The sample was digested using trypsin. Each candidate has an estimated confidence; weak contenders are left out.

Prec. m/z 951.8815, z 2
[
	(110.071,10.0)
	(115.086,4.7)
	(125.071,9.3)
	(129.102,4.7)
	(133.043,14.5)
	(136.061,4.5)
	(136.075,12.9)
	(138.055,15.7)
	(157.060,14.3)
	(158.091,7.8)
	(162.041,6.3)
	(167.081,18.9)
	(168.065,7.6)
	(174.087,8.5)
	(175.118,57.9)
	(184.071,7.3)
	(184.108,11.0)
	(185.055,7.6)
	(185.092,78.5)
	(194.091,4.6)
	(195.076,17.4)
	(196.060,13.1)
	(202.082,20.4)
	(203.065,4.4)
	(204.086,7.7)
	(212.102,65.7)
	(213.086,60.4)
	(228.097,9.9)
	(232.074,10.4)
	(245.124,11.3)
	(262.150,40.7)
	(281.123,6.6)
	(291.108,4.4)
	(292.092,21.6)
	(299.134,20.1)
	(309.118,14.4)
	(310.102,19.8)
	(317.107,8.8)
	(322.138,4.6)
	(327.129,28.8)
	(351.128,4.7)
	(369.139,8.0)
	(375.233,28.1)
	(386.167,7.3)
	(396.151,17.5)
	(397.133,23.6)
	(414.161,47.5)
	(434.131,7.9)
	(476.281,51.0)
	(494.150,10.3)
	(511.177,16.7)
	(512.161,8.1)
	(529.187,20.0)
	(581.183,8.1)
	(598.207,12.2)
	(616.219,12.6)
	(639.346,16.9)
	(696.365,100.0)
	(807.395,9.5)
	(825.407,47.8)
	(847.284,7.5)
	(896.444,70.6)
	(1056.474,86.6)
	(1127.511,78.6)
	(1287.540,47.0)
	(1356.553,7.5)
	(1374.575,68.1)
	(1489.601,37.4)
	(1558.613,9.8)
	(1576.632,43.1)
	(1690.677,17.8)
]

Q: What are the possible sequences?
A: DPNSDSC[Carbamidomethyl]AC[Carbamidomethyl]AEGYTLSR, 0.99

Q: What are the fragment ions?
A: 133.043 [imm C(cam)]; 136.075 [imm Y]; 158.091 [y1-NH3+]; 174.087 [internal NS-CO]; 175.118 [y1+]; 184.071 [internal NS-H2O]; 184.108 [internal PN-CO]; 185.055 [internal SD-H2O]; 185.092 [a2+]; 195.076 [b2-H2O+]; 202.082 [internal NS]; 203.065 [internal SD]; 212.102 [internal PN]; 213.086 [b2+]; 232.074 [internal C[Carbamidomethyl]A]; 245.124 [y2-NH3+]; 262.150 [y2+]; 299.134 [a3+]; 309.118 [b3-H2O+]; 310.102 [b3-NH3+]; 317.107 [internal NSD]; 322.138 [internal GYT]; 327.129 [b3+]; 375.233 [y3+]; 386.167 [a4+]; 396.151 [b4-H2O+]; 397.133 [b4-NH3+]; 414.161 [b4+]; 434.131 [internal DSC[Carbamidomethyl]A]; 476.281 [y4+]; 511.177 [b5-H2O+]; 512.161 [b5-NH3+]; 529.187 [b5+]; 598.207 [b6-H2O+]; 616.219 [b6+]; 639.346 [y5+]; 696.365 [y6+]; 807.395 [y7-H2O+]; 825.407 [y7+]; 847.284 [b8+]; 896.444 [y8+]; 1056.474 [y9+]; 1127.511 [y10+]; 1287.540 [y11+]; 1356.553 [y12-H2O+]; 1374.575 [y12+]; 1489.601 [y13+]; 1558.613 [y14-H2O+]; 1576.632 [y14+]; 1690.677 [y15+]